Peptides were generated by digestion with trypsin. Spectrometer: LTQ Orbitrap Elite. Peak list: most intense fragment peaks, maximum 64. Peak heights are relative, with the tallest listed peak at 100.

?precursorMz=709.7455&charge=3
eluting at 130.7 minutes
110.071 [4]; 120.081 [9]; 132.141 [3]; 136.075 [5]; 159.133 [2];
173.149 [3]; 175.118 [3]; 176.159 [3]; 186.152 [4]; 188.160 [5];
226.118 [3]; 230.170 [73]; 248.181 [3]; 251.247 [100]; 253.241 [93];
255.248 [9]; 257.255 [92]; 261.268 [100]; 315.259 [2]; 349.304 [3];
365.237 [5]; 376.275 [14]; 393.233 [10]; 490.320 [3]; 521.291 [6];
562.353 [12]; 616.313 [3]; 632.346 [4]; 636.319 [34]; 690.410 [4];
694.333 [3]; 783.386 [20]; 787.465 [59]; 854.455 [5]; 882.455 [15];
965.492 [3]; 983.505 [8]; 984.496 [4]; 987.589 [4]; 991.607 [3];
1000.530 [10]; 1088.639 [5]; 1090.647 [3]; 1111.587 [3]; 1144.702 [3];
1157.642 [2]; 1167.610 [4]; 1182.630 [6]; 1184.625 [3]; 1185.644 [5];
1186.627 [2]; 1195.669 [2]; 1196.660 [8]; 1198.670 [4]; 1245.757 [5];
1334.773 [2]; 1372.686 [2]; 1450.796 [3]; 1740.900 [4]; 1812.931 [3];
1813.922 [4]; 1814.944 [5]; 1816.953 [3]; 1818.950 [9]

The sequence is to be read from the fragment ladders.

In neutral form, the 3+ precursor at m/z 709.7455 has a mass of 2126.215 Da.

y series, reading in from the C-terminus, initial value water plus a proton (19.018):
y1 376.275: +357.257 = K(+229.16)
y2 562.353: +186.078 = W
y3 690.410: +128.057 = Q
y4 787.465: +97.055 = P
MH+ exceeds the last y ion by 1339.76, corresponding to a gap that this step does not resolve

Take a proton (1.007) as the start and read the b series from the N-terminus:
b1 393.233: +392.226 = Y with the terminal +229.16
b2 521.291: +128.058 = Q
b3 636.319: +115.028 = D
b4 783.386: +147.067 = F
b5 882.455: +99.069 = V
b6 983.505: +101.050 = T

Between the cleavages of b 983.505 and y 787.465, by the precursor mass: 357.26 = K(+229.16)

The peptide in the match is [+229.1629]-YQDFVTK[+229.1629]PQWK[+229.1629], at 2126.213 Da by calculation.

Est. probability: 99%
Matched peaks: 120.081 (Imm-F), 136.075 (Imm-Y), 230.170 (cleaved tag), 365.237 (a1), 376.275 (y1), 393.233 (b1), 521.291 (b2), 562.353 (y2), 636.319 (b3), 690.410 (y3), 783.386 (b4), 787.465 (y4), 854.455 (a5), 882.455 (b5), 965.492 (b6-H2O), 983.505 (b6)